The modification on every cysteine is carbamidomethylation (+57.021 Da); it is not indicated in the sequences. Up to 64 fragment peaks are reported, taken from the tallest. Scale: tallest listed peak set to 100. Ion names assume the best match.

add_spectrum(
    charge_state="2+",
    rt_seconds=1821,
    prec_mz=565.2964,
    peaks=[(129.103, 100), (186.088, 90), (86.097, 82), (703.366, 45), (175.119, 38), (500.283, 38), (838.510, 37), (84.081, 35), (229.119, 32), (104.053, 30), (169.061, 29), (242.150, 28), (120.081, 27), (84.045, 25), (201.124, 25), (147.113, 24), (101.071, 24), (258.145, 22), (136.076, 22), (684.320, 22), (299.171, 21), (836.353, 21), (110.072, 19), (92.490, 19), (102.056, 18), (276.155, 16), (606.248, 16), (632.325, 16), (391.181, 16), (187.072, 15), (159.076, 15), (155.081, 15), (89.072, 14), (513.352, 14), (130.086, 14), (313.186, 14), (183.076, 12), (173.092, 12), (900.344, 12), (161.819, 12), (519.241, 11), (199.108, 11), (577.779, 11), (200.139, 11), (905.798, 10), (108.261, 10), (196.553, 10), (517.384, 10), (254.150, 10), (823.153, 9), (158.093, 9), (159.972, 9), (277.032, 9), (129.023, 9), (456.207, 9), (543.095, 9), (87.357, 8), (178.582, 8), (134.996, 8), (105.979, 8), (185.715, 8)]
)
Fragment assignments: 84.045 [imm E-H2O] | 84.081 [imm K-NH3] | 86.097 [imm L/I] | 101.071 [imm Q] | 102.056 [imm E] | 129.103 [y1-H2O] | 130.086 [y1-NH3] | 147.113 [y1] | 158.093 [a2] | 169.061 [b2-NH3] | 186.088 [b2] | 258.145 [y2-H2O] | 276.155 [y2] | 299.171 [b3] | 313.186 [LQA internal] | 391.181 [y3] | 519.241 [y4] | 632.325 [y5] | 703.366 [y6]
Peptide call: ANLQAIQDEK, probability 0.99
Formula: C47H80N14O18 | Calculated monoisotopic mass: 1128.5775 Da | Share of listed intensity explained: 48% | Bond coverage: 8 of 9 | From protein: Medium-chain acyl-CoA ligase ACSF2, mitochondrial (ACSF2, A0A671Z055) | Position in protein: 335-344 | Order taken from the database: A1-N2

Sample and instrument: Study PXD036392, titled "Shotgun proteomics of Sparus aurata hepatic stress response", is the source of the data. The sample was prepared from Sparus aurata. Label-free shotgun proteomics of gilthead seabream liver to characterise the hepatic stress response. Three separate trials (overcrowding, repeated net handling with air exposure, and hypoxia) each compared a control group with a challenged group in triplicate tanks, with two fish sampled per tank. The sample: material: liver; trial: hypoxia; time: 48 h. The proteins underwent trypsin digestion. For these measurements the instrument was Q Exactive.